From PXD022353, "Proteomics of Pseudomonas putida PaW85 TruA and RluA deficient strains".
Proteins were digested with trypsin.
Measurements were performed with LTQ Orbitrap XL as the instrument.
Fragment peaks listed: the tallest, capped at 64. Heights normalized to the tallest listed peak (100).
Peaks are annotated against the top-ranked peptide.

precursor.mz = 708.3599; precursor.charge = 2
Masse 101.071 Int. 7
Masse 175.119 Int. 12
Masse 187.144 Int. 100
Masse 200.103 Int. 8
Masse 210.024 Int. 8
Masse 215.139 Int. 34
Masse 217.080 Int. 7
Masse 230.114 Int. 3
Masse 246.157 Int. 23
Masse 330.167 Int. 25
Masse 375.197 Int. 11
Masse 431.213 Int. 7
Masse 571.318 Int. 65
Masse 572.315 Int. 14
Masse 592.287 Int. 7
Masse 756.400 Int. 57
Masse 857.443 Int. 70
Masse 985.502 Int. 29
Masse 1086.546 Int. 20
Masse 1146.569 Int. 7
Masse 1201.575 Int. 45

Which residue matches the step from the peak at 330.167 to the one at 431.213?
Observed 101.046, residue mass 101.048, matched to threonine (T).

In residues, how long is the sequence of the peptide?
It has 13 residues.

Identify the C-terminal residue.
Arginine [R].

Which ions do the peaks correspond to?
175.12 y1 +R; 246.16 y2 +A; 375.20 y3 +E; 571.32 y5 +PV; 756.40 y7 +GQ; 857.44 y8 +T; 985.50 y9 +Q; 1086.55 y10 +T; 1201.58 y11 +D; 215.14 b2 +TL; 330.17 b3 +D; 431.21 b4 +T; 592.29 y11-H2O++; 187.14 a2; 217.08 int(DT); 230.11 int(TQ); 101.07 imm(Q)

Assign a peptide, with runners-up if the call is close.
TLDTQTGQPVEAR [high, 99%]

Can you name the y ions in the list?
y1, y2, y3, y5, y7, y8, y9, y10 and y11.